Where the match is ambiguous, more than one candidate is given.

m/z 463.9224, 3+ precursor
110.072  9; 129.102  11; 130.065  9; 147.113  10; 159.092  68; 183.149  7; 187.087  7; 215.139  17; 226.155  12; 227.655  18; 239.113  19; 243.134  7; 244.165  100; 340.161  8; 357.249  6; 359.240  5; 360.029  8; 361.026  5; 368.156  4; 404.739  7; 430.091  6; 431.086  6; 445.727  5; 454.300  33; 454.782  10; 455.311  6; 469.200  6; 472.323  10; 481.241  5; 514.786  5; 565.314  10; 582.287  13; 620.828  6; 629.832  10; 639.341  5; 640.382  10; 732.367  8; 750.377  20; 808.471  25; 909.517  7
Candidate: LETHTPAWPLPK, probability 0.99
Theoretical neutral mass: 1388.7452 Da; Mass error: +0.1 ppm; Explained intensity: 83%; Bonds covered: 8 of 11; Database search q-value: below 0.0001; From protein: phosphoserine transaminase (Pden_0813, A1B081); Position in protein: 213-224; Taxon: Paracoccus denitrificans; Measured neutral mass: 1388.745 Da; Order taken from the database: L1-E2, T3-H4, P6-A7
Ion assignments:
110.072  9 imm(H); 129.102  11 y1-H2O; 130.065  9 unassigned; 147.113  10 y1; 159.092  68 imm(W); 183.149  7 unassigned; 187.087  7 unassigned; 215.139  17 a2; 226.155  12 y2-H2O; 227.655  18 y4++; 239.113  19 int TH; 243.134  7 b2; 244.165  100 y2; 340.161  8 int THT; 357.249  6 y3; 359.240  5 unassigned; 360.029  8 unassigned; 361.026  5 unassigned; 368.156  4 int ETH; 404.739  7 y7++; 430.091  6 unassigned; 431.086  6 unassigned; 445.727  5 unassigned; 454.300  33 y4; 454.782  10 unassigned; 455.311  6 unassigned; 469.200  6 int ETHT; 472.323  10 unassigned; 481.241  5 b4; 514.786  5 y9-H2O++; 565.314  10 y10-H2O++; 582.287  13 b5; 620.828  6 unassigned; 629.832  10 y11-H2O++; 639.341  5 unassigned; 640.382  10 y5; 732.367  8 b7-H2O; 750.377  20 b7; 808.471  25 y7; 909.517  7 y8

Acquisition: Origin (species): Paracoccus denitrificans SD1. Sample details: material: cells. Proteins were digested with trypsin. These are HCD spectra acquired on Orbitrap Exploris 480.